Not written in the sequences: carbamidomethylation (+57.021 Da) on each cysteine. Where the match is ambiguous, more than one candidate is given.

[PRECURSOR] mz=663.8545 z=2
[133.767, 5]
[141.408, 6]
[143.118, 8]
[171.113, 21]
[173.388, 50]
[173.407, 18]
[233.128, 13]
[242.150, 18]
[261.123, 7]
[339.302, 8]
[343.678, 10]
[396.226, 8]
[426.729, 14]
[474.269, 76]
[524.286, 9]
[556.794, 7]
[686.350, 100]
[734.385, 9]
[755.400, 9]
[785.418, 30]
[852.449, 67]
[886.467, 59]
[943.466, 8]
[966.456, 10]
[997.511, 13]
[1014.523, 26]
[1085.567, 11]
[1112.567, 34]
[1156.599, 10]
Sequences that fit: {"AVAAQTVPN(+0.98)PTTR": 0.98}
Chemical formula: C56H95N17O20 | Calculated mass: 1325.6939 Da | Error: +0.4 ppm | Intensity explained: 57% | Cleavages seen: 7 of 12 | Observed mass: 1325.694 Da | Residues whose order the peaks leave open: A1-V2, P8-N9, P10-R13
Ions assigned: 474.269 -> y4; 686.350 -> y6; 343.678 -> y6^2; 785.418 -> y7; 886.467 -> y8; 1014.523 -> y9; 1085.567 -> y10; 1156.599 -> y11; 171.113 -> b2; 242.150 -> b3; 524.286 -> b6-H2O; 143.118 -> a2

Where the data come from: Source organism: Ferrimicrobium acidiphilum DSM 19497. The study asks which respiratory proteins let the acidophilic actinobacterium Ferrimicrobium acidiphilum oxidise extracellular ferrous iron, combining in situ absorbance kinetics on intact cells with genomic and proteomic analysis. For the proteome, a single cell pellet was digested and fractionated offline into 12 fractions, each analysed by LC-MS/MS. Conditions of this sample: run type: fraction series; strain: DSM 19497; material: cells; fraction: basic reverse phase fraction 05. Protease: trypsin. Spectra were acquired by HCD fragmentation; the instrument was Orbitrap Fusion.